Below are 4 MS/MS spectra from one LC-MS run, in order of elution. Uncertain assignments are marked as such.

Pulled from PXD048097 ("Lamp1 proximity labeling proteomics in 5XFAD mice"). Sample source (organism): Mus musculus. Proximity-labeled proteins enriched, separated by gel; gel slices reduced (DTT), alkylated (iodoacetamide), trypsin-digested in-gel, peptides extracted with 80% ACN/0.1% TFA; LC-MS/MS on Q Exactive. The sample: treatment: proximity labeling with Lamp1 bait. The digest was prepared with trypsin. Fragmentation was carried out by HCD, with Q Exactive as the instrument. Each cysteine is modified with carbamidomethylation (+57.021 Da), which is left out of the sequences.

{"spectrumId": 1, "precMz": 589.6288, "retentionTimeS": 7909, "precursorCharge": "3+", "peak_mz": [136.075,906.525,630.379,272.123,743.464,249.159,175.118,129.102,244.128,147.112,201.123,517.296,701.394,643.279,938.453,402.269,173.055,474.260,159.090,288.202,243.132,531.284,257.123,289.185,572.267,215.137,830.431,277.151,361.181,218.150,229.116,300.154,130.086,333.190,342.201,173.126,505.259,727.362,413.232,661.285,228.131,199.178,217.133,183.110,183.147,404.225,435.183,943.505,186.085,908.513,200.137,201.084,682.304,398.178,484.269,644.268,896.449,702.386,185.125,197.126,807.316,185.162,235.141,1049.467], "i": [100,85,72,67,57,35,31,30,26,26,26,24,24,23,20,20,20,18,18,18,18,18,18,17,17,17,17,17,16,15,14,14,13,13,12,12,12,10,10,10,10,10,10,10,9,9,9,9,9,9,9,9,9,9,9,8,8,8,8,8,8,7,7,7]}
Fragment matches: 175.118 (y1), 361.181 (y3), 474.260 (y4), 531.284 (y5), 701.394 (y7), 830.431 (y8), 943.505 (y9), 201.084 (b2), 661.285 (b6), 342.201 (y7-H2O++), 643.279 (b6-H2O), 644.268 (b6-NH3), 807.316 (b7-NH3), 1049.467 (b9-NH3), 228.131 (internal-LGG), 300.154 (internal-ELG), 136.075 (Y immonium)
Rank 1: EAFQNAYLELGGLGER - 99%
Molecular formula: C78H119N21O26 | Error: +0.6 ppm | Intensity explained: 27% | Bonds covered: 9 of 15 | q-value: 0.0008 | Source protein: Sodium/potassium-transporting ATPase subunit alpha-3 (Atp1a3, Q6PIC6)

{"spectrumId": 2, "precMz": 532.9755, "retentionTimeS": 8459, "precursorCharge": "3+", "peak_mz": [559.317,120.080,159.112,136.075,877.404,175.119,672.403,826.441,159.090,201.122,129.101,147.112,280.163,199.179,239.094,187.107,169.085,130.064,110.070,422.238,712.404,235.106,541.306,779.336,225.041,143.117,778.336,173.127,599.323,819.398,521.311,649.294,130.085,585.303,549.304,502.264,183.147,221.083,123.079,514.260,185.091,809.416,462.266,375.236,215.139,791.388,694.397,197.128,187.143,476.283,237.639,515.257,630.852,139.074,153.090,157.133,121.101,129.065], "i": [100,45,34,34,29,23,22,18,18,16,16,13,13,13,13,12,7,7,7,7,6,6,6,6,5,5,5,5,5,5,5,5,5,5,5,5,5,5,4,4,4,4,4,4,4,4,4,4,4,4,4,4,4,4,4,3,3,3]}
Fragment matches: 175.119 (y1), 375.236 (y3), 462.266 (y4), 559.317 (y5), 280.163 (y5++), 672.403 (y6), 502.264 (b4), 599.323 (b5), 712.404 (b6), 826.441 (b7), 541.306 (y5-H2O), 694.397 (b6-H2O), 809.416 (b7-NH3), 173.127 (internal-SL-CO), 185.091 (internal-PS), 201.122 (internal-SL), 422.238 (internal-PPIN), 521.311 (internal-PPINV), 136.075 (Y immonium)
Rank 1: QIYPPINVLPSLSR - 99%
Molecular formula: C74H121N19O20 | Error: +0.7 ppm | Intensity explained: 46% | Bonds covered: 9 of 13 | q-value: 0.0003 | Source protein: V-type proton ATPase subunit B, brain isoform (Atp6v1b2, P62814)

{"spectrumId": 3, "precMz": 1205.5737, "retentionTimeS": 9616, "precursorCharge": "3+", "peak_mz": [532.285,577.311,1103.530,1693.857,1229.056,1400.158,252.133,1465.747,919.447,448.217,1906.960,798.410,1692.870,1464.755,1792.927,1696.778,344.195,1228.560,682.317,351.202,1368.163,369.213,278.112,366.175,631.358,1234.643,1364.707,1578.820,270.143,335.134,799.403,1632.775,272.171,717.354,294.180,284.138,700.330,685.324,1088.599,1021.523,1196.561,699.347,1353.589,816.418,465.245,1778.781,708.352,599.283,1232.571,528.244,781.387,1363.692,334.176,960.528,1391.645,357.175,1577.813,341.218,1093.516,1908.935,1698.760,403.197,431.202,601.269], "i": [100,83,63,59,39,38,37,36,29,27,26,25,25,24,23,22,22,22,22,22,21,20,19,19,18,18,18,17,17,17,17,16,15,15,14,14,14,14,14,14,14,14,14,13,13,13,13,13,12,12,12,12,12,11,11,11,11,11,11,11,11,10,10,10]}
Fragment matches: 294.180 (y2), 577.311 (y4), 708.352 (y5), 919.447 (y7), 1103.530 (y9), 1232.571 (y10), 1778.781 (y15), 1228.560 (y21++), 1400.158 (y24++), 334.176 (b3), 448.217 (b4), 717.354 (b7), 816.418 (b8), 1196.561 (y21-CH4SO++), 1391.645 (y24-NH3++), 1632.775 (y29-NH3++), 528.244 (b5-NH3), 599.283 (b6-NH3), 699.347 (b7-H2O), 700.330 (b7-NH3), 798.410 (b8-H2O), 799.403 (b8-NH3), 252.133 (internal-PAT-H2O), 270.143 (internal-PAT), 335.134 (internal-GYN), 344.195 (internal-VPF), 369.213 (internal-PATV), 1229.056 (y21++ isotope)
Rank 1: IGYNPATVPFVPISGWHGDNM(ox)LEPSPNMPWFK - 90%
Molecular formula: C169H240N40O45S2 | Error: -4.7 ppm | Intensity explained: 47% | Bonds covered: 12 of 31 | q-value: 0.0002 | Source protein: Elongation factor 1-alpha 2 (Eef1a2, P62631)

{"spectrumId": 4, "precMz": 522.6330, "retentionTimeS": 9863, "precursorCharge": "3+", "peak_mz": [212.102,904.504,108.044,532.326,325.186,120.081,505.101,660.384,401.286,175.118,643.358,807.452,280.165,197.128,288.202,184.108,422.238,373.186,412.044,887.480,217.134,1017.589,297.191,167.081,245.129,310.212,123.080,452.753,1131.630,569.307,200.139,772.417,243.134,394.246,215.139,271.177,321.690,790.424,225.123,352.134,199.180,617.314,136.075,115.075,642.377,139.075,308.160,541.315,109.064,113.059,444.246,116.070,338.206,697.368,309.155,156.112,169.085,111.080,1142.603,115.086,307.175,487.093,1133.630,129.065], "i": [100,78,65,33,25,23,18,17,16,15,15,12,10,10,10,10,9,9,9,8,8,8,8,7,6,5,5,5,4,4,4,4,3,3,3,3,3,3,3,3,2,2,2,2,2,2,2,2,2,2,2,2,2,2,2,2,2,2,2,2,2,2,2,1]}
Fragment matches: no ion series assigned
Rank 1: unidentified